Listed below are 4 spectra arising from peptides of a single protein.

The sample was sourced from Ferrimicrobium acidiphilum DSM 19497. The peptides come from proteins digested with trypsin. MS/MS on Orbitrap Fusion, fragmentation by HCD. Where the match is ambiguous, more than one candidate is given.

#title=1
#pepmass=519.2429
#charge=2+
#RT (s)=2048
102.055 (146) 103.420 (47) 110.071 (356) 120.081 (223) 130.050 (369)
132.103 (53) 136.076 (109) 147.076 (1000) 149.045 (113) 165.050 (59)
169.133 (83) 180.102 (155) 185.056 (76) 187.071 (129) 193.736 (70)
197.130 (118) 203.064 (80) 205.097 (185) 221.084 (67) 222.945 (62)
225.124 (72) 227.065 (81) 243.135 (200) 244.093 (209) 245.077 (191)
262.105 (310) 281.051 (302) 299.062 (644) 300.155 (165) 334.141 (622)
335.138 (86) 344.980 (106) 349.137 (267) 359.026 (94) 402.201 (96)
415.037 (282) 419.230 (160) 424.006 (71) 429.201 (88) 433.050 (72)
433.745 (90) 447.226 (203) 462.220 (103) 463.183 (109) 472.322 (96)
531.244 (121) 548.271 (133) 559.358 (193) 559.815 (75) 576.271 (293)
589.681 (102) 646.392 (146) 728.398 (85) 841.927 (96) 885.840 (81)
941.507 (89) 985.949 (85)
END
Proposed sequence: FGEIELSDQ [99%]
Identified fragments:
y1 +Q	147.076
y2 +D	262.105
y3 +S	349.137
y4 +L	462.220
b2 +FG	205.097
b3 +E	334.141
b4 +I	447.226
b5 +E	576.271
y1-NH3	130.050
y2-H2O	244.093
y2-NH3	245.077
a4	419.230
a5	548.271
int. GE	187.071
int. EI-H2O	225.124
int. EI	243.135
int. GEI	300.155
int. GEIE	429.201
imm(E)	102.055
imm(F)	120.081

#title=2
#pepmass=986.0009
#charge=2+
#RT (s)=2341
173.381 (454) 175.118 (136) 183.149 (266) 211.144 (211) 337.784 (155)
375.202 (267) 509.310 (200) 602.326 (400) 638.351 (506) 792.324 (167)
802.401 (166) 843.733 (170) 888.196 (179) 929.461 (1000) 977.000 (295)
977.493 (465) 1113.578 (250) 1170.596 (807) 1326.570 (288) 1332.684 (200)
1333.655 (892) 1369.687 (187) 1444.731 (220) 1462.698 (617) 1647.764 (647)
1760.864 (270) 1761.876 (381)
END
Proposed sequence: LPLGQEYGQ[+0.9840]PWVNLAER [95%]
Identified fragments:
y1 +R	175.118
y3 +AE	375.202
y5 +NL	602.326
y9	1113.578
y10 +G	1170.596
y11 +Y	1333.655
y12 +E	1462.698
y14 +GQ	1647.764
y15 +L	1760.864
y16++ +P	929.461
b2 +LP	211.144
b5 +LGQ	509.310
b6 +E	638.351
b12	1369.687
a2	183.149
p-H2O++	977.000
p-NH3++	977.493
y15 M+1	1761.876

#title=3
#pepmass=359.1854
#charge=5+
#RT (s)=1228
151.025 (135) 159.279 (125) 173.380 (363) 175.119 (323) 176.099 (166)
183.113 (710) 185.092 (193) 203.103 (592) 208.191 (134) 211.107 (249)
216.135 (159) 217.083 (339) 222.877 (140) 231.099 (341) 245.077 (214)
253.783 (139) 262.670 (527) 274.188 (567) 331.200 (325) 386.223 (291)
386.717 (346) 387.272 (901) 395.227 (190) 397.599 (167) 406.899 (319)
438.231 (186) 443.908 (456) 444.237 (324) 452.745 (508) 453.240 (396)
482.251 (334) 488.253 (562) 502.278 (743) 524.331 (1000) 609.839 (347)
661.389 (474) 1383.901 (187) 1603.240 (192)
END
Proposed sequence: TEVDESKVDQHHIVR [99%]
Identified fragments:
y1 +R	175.119
y2 +V	274.188
y3 +I	387.272
y4 +H	524.331
y4++	262.670
y5 +H	661.389
y5++	331.200
y6++ +Q	395.227
y7++ +D	452.745
y8++ +V	502.278
y10++ +SK	609.839
y10+++	406.899
y12+++ +DE	488.253
b2 +TE	231.099
y6-NH3++	386.717
a2	203.103
int. SK	216.135
int. ES	217.083
int. DE	245.077

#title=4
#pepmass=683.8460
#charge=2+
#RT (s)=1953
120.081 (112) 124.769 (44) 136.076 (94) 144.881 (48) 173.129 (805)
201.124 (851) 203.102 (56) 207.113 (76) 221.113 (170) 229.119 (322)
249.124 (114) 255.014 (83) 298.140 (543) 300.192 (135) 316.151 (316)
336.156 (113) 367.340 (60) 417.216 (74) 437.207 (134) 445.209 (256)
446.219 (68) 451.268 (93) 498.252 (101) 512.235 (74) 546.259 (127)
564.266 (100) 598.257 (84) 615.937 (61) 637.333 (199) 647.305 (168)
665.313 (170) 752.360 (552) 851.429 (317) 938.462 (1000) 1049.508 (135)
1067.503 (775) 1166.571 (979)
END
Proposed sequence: TVVESVDADRYL [99%]
Identified fragments:
y3 +RYL	451.268
y5 +AD	637.333
y6 +D	752.360
y7 +V	851.429
y8 +S	938.462
y9 +E	1067.503
y10 +V	1166.571
b2 +TV	201.124
b3 +V	300.192
y7-H2O++	417.216
a2	173.129
int. VE	229.119
int. VES-H2O	298.140
int. VES	316.151
imm(Y)	136.076

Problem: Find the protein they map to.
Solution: Prolyl tripeptidyl peptidase (ptpA2, A0A0D8FVB9).

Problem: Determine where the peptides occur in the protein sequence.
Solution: TEVDESKVDQHHIVR (195-209), TVVESVDADRYL (245-256), LPLGQEYGQPWVNLAER (292-308), FGEIELSDQ (527-535).

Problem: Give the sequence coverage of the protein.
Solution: They cover 8% of the protein, 53 of its 697 residues.